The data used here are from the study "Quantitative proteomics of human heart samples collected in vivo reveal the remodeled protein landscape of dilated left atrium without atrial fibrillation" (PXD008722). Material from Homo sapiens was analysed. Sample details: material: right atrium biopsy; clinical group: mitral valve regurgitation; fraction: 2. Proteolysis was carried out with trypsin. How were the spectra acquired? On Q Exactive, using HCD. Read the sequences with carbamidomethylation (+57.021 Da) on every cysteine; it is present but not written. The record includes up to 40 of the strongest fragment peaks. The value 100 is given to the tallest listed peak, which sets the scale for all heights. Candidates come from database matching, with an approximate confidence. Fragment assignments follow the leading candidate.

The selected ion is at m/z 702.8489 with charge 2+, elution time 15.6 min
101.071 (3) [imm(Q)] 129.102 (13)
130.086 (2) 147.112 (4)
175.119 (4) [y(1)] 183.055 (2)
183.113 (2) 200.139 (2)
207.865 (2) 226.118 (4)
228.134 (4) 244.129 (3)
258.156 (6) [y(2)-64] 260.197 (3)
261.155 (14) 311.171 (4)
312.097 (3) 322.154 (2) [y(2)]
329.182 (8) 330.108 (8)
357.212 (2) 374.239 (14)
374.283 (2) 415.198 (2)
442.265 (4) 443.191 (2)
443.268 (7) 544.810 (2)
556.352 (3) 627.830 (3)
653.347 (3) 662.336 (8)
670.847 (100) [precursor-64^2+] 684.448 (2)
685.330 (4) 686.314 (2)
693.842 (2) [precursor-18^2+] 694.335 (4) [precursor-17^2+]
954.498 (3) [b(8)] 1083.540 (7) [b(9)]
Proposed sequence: RALEQQVEEM(+15.99)R 0.90
Modified residues: oxidation on M10; Intensity explained: 49%; Bond coverage: 3 of 10; Protein match: Myosin-10 (MYH10, P35580); Protein's organism: Homo sapiens; Stretches of unproven order: R1-E8